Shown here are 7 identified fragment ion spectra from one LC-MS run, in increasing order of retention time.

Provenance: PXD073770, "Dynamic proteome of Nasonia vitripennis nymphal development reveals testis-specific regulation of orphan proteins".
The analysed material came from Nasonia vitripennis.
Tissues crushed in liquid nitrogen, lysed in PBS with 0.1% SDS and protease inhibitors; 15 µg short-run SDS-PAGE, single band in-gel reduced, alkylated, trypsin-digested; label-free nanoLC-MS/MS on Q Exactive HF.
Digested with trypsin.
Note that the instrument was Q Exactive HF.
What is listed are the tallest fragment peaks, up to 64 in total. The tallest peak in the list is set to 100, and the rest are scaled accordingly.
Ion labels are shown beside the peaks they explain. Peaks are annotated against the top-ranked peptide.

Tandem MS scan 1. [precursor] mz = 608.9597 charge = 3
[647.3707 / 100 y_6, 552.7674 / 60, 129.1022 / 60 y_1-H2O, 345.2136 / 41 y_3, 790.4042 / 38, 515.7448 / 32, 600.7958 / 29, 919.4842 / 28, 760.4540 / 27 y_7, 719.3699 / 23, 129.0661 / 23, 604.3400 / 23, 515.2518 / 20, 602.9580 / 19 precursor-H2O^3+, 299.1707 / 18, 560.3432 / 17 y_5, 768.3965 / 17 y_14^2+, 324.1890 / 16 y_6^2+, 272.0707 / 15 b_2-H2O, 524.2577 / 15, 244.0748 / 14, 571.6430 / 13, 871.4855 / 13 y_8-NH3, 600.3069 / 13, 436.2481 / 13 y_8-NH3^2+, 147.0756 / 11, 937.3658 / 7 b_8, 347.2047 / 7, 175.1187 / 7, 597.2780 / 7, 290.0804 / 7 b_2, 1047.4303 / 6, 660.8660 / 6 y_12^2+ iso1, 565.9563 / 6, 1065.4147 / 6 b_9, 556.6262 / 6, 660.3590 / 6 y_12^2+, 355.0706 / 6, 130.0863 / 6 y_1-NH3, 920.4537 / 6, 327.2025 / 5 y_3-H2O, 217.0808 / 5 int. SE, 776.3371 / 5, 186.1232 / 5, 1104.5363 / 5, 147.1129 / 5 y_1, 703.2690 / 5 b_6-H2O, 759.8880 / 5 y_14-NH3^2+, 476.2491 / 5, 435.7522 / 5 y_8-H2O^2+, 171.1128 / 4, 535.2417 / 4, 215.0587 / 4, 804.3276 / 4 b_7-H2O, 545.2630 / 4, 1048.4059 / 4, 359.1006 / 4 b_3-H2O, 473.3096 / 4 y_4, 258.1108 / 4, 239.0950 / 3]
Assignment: EC(cam)SEKSTDQLSSKPTK [confident, 99%]
Error: +0.1 ppm | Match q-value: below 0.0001 | Neutral mass: 1823.857 Da

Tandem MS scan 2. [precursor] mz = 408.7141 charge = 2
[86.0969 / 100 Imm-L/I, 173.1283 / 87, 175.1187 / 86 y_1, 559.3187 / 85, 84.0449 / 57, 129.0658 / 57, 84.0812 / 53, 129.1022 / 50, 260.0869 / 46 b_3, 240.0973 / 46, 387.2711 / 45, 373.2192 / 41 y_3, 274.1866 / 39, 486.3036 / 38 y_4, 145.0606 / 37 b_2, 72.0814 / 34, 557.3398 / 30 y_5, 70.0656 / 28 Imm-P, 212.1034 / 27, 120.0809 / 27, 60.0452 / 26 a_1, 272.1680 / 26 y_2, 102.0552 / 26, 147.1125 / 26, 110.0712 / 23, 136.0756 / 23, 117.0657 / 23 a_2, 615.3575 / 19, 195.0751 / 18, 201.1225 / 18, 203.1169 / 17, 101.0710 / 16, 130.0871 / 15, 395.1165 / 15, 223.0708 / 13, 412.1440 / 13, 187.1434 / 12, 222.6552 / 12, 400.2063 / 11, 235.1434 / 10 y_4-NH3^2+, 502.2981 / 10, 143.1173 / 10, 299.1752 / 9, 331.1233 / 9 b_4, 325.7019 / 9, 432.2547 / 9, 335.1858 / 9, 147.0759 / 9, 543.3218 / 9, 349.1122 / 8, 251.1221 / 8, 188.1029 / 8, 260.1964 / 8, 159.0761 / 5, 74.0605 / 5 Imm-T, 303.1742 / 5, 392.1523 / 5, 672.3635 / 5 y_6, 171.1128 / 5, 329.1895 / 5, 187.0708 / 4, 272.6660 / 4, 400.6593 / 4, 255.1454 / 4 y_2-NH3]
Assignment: SGDALTPR [confident, 99%]
Error: -0.1 ppm | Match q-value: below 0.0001 | Neutral mass: 815.414 Da

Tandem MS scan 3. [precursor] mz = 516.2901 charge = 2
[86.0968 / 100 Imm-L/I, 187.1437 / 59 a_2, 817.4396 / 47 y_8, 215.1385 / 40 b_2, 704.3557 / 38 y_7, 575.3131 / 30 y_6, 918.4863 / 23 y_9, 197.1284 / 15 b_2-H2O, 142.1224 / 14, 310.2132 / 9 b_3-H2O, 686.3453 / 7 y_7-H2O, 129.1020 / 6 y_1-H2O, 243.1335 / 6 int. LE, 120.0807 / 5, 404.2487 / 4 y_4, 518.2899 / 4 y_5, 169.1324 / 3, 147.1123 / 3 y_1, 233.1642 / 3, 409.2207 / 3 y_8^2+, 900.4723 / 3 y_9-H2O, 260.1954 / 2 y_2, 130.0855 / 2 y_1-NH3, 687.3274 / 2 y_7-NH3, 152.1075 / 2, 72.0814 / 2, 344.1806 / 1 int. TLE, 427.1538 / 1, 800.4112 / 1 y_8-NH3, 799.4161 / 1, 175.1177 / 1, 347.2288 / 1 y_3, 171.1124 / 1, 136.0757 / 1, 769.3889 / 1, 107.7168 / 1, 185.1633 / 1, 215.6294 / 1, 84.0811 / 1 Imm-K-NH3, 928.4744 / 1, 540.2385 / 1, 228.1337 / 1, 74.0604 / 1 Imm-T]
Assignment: ITLEGNGSLK [confident, 99%]
Error: -0.2 ppm | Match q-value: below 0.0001 | Neutral mass: 1030.566 Da

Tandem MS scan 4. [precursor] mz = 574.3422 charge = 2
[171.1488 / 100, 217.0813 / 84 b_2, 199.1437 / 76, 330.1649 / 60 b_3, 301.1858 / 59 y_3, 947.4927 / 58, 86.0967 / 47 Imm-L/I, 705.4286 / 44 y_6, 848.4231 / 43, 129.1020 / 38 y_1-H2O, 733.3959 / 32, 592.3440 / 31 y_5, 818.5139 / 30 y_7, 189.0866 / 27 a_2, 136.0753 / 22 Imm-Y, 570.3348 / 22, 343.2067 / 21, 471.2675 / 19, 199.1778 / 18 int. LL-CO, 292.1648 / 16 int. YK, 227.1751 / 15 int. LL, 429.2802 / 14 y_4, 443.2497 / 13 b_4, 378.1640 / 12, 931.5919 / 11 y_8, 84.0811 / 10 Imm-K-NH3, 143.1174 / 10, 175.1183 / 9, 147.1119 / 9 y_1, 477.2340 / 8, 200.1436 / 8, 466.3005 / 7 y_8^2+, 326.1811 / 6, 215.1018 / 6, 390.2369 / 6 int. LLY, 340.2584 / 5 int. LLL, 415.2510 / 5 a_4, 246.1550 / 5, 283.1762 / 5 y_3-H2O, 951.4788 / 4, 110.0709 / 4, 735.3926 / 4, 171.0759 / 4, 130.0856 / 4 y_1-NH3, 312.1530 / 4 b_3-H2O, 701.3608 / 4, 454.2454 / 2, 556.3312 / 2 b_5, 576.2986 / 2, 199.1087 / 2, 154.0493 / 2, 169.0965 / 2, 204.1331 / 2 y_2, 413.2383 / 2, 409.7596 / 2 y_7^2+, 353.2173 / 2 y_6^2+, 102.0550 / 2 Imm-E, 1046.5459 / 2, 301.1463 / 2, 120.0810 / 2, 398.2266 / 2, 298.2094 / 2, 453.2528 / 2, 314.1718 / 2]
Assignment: SELLLYKPGK [confident, 99%]
Error: +4.3 ppm | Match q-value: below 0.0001 | Neutral mass: 1146.670 Da
Probably co-isolated: VVVDYVQPAR, charge 2, m/z 573.32; its peaks: y_1 (175.12), b_2 (199.14), y_2 (246.16), b_3 (298.21), y_3 (343.21), b_4 (413.24), y_4 (471.27), y_5 (570.33), b_5 (576.30), y_6 (733.40), y_7 (848.42), y_8 (947.49)

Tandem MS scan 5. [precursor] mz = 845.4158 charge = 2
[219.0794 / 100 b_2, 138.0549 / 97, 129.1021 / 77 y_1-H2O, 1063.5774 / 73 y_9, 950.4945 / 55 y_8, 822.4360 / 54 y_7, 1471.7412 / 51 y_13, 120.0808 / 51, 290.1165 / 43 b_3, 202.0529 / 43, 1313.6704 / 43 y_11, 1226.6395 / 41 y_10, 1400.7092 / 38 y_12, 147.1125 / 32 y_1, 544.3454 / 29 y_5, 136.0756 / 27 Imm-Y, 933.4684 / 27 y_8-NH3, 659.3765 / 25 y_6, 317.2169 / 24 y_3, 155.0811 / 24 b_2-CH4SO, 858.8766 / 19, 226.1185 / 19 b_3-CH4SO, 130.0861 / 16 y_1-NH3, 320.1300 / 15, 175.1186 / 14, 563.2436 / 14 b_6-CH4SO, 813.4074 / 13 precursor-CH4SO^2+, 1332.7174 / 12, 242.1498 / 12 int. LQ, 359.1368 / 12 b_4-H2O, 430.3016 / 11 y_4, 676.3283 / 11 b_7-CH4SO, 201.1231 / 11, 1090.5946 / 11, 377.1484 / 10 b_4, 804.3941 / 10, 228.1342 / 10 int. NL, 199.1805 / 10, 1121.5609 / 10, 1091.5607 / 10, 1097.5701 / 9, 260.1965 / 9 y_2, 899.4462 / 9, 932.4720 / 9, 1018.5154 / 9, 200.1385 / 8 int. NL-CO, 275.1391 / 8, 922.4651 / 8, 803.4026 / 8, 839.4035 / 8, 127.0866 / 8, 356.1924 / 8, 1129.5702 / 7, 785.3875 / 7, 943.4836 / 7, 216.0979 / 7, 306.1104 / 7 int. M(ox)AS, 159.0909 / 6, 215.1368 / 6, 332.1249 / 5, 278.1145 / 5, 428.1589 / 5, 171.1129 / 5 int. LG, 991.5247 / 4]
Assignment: AM(ox)ASSYLQYDNLGIK [confident, 99%]
Error: +5.4 ppm | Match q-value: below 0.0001 | Neutral mass: 1688.817 Da

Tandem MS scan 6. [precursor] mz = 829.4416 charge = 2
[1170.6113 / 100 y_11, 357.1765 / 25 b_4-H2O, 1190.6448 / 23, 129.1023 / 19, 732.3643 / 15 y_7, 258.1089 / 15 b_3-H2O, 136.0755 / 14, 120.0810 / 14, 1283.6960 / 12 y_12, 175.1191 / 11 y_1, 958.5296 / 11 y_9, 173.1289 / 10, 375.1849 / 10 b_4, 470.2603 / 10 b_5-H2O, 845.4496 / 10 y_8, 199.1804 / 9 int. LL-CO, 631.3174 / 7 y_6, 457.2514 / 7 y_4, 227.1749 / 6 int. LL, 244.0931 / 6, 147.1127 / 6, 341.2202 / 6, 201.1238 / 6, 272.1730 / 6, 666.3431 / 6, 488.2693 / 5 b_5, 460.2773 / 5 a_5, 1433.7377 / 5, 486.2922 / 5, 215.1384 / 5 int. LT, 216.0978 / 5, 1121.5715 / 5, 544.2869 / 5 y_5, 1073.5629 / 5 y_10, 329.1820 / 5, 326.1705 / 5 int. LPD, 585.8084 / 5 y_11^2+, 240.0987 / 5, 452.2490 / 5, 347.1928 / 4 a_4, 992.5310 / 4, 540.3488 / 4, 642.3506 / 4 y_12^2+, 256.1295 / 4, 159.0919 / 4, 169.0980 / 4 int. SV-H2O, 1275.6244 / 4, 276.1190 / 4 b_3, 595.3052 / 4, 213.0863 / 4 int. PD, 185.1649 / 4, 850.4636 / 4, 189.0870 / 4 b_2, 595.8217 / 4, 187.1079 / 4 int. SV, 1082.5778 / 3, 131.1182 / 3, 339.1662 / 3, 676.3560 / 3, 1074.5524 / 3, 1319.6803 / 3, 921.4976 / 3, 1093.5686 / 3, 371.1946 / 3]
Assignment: TSSVLPDLLTSSPGQR [confident, 99%]
Error: +0.2 ppm | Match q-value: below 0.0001 | Neutral mass: 1656.869 Da

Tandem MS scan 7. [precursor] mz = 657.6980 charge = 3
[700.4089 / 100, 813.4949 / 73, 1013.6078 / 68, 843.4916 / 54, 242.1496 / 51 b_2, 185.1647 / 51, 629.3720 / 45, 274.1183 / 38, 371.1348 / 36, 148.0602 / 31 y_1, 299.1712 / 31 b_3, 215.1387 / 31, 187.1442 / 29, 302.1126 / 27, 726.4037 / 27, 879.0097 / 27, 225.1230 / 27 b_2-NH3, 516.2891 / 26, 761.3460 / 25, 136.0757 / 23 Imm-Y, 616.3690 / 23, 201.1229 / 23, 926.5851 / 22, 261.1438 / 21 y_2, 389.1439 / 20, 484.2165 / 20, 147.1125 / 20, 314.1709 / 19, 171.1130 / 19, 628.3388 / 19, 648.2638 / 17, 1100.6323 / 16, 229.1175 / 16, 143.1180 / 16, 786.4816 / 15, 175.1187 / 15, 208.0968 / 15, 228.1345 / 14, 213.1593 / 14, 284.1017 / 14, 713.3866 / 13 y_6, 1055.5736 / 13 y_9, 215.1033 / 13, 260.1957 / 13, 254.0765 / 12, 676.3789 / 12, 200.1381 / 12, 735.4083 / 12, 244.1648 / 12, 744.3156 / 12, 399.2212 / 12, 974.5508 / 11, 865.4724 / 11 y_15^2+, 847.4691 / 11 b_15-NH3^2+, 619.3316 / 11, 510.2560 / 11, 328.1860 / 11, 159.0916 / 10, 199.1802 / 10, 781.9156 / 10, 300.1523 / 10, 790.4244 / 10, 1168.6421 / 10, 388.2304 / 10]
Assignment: LQGLLDYIDKVHTITLE [fairly confident, 90%]
Error: -0.1 ppm | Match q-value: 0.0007 | Neutral mass: 1970.072 Da